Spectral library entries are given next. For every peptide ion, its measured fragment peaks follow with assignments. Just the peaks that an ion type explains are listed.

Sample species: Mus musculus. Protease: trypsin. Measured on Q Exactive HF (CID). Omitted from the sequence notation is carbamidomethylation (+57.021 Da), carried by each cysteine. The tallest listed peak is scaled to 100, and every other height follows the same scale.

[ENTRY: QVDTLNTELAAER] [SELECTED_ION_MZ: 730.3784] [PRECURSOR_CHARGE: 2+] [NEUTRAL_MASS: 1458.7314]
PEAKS
1232.618|99 <y11>
1117.587|24 <y10>
1016.553|9 <y9>
903.453|100 <y8>
789.414|44 <y7>
688.364|42 <y6>
666.349|11 <y12^2>
446.233|13 <y4>
427.182|37 <b4-NH3>
ID confidence: 99%